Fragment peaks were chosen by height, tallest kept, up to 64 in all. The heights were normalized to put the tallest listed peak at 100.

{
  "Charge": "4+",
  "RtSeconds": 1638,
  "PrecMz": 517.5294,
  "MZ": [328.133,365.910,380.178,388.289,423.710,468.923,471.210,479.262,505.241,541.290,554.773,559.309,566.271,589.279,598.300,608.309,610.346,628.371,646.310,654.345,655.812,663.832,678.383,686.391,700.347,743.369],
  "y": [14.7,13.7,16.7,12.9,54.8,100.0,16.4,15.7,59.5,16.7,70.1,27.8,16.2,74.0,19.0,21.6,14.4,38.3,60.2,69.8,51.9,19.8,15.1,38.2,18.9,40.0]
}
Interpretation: HELVEHTYVSNLQEIKK
P(correct): 90%
Formula: C92H147N25O29
Calculated mass: 2066.0797 Da
Intensity explained: 47%
Backbone bonds with an ion: 7 of 16
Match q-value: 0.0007
From protein: L-galactono-1,4-lactone dehydrogenase, mitochondrial (GLDH, Q9SU56)
Position in protein: 290-306
Measured neutral mass: 2066.088 Da
What each peak is:
388.29  y3
423.71  b7^2
479.26  b4
505.24  b8^2
554.77  b9^2
589.28  b10-H2O^2
598.30  b10^2
608.31  b5
628.37  y5-NH3
646.31  b11-H2O^2

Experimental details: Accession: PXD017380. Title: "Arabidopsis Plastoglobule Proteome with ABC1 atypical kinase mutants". Taxon: Arabidopsis thaliana. Experimental condition: strain: Col-0; time: 2.5 weeks growth; medium: soil, 16 hour photoperiod. Protease: trypsin. What were the spectra measured on? Q Exactive.